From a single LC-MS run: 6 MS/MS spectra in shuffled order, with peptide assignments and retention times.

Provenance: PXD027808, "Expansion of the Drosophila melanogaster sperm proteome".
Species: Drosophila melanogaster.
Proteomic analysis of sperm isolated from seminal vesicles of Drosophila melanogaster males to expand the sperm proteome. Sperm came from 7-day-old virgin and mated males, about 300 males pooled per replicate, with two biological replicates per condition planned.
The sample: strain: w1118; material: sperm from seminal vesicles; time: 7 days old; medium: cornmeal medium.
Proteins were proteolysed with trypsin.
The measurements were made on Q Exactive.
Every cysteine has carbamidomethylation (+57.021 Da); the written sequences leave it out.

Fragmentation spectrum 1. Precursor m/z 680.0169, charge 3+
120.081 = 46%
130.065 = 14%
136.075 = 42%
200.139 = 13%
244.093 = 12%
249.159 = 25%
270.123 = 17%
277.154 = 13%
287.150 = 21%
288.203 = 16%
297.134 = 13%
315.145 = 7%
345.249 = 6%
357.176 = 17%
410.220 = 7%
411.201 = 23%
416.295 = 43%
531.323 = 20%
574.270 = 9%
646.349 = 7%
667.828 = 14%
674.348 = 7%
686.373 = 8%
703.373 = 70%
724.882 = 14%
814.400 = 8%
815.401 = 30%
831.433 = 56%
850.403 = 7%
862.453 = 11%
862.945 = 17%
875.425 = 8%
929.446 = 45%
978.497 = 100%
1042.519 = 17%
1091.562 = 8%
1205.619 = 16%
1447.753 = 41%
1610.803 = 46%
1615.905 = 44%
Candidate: QWLYLENIFQGDDIRK
How sure: 0.99
What each peak is: 120.081 = immonium F; 136.075 = immonium Y; 200.139 = y(3)-17^2; 244.093 = internal EN; 249.159 = internal LY-28; 277.154 = internal LY; 287.150 = a(2); 297.134 = b(2)-18; 315.145 = b(2); 357.176 = internal LEN; 410.220 = b(3)-18; 411.201 = b(3)-17; 416.295 = y(3); 531.323 = y(4); 574.270 = b(4)-17; 646.349 = y(5); 667.828 = y(11)^2; 674.348 = prec-17^3; 686.373 = b(5)-18; 703.373 = y(6); 814.400 = y(7)-17; 815.401 = b(6)-18; 831.433 = y(7); 862.453 = y(14)^2; 929.446 = b(7)-18; 978.497 = y(8); 1042.519 = b(8)-18; 1205.619 = y(10); 1447.753 = y(12); 1610.803 = y(13)
Elution time: 85.4 minutes

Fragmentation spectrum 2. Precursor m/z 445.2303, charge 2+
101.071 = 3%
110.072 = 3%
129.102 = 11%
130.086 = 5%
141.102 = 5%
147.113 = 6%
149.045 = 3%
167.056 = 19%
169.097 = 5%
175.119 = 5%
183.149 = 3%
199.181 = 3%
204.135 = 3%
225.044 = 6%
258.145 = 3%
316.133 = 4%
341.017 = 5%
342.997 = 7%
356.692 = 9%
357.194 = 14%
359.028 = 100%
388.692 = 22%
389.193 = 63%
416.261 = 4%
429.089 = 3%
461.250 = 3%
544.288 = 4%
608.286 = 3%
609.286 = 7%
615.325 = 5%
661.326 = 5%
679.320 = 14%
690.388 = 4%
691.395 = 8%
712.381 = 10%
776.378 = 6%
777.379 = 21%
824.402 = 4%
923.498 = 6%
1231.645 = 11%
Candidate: IPAM(+15.99)WAGK
How sure: 0.90
What each peak is: 129.102 = y(1)-18; 130.086 = y(1)-17; 147.113 = y(1); 183.149 = a(2); 204.135 = y(2); 258.145 = y(3)-17; 356.692 = y(7)-64^2; 388.692 = y(7)^2; 461.250 = y(4); 544.288 = y(5)-64; 608.286 = y(5); 615.325 = y(6)-64; 679.320 = y(6); 712.381 = y(7)-64; 776.378 = y(7)
Elution time: 47.8 minutes

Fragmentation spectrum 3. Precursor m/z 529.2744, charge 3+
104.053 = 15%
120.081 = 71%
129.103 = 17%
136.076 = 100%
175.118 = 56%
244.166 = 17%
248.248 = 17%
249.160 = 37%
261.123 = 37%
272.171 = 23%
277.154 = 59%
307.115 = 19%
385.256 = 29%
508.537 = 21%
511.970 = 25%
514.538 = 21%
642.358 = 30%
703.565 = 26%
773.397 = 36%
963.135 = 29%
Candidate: LYIYPYMQELPR
How sure: 0.99
What each peak is: 104.053 = immonium M; 136.076 = immonium Y; 175.118 = y(1); 249.160 = a(2); 261.123 = internal YP; 272.171 = y(2); 277.154 = b(2); 385.256 = y(3); 642.358 = y(5); 773.397 = y(6)
Elution time: 78.7 minutes

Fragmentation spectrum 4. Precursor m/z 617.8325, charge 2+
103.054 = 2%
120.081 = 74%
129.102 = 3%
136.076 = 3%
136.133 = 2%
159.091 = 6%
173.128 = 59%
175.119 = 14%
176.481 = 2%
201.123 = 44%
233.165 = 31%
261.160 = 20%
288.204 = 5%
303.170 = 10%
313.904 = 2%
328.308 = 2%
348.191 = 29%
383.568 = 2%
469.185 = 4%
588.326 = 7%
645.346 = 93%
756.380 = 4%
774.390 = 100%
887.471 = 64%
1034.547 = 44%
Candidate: SLFLEGGGWLR
How sure: 0.99
What each peak is: 120.081 = immonium F; 159.091 = immonium W; 173.128 = a(2); 175.119 = y(1); 201.123 = b(2); 233.165 = internal LF-28; 261.160 = internal LF; 288.204 = y(2); 348.191 = b(3); 588.326 = y(5); 645.346 = y(6); 756.380 = y(7)-18; 774.390 = y(7); 887.471 = y(8); 1034.547 = y(9)
Elution time: 84.3 minutes

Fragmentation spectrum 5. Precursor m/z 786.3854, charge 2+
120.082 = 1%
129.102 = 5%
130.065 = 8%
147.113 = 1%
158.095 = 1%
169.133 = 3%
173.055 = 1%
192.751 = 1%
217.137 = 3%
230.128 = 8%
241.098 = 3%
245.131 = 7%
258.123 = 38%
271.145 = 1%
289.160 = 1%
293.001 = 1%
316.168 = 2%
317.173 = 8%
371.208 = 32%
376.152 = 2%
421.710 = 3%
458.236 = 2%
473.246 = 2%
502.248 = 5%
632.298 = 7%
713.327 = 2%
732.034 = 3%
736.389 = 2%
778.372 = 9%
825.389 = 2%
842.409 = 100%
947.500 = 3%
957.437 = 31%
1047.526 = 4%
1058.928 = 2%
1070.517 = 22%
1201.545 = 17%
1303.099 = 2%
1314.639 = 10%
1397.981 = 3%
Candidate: WALMIDPQEQANR
How sure: 0.99
What each peak is: 158.095 = y(1)-17; 217.137 = internal LM-28; 230.128 = a(2); 245.131 = internal LM; 258.123 = b(2); 289.160 = y(2); 316.168 = internal ALM; 371.208 = b(3); 421.710 = y(7)^2; 502.248 = b(4); 825.389 = y(7)-17; 842.409 = y(7); 957.437 = y(8); 1070.517 = y(9); 1201.545 = y(10); 1314.639 = y(11)
Elution time: 71.7 minutes

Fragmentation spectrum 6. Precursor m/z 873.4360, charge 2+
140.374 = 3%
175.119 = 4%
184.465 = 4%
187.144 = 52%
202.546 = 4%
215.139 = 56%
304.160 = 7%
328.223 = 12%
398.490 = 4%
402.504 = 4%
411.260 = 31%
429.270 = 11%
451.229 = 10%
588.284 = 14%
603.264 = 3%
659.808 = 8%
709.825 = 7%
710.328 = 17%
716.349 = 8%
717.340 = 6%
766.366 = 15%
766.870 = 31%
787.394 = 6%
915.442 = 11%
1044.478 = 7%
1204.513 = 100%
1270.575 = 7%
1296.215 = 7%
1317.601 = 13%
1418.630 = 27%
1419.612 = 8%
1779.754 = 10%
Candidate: TILTICEQAQHFER
How sure: 0.99
What each peak is: 175.119 = y(1); 187.144 = a(2); 215.139 = b(2); 304.160 = y(2); 328.223 = b(3); 411.260 = b(4)-18; 429.270 = b(4); 451.229 = y(3); 588.284 = y(4); 709.825 = y(11)^2; 716.349 = y(5); 766.366 = y(12)^2; 787.394 = y(6); 915.442 = y(7); 1044.478 = y(8); 1204.513 = y(9); 1317.601 = y(10); 1418.630 = y(11)
Elution time: 62.2 minutes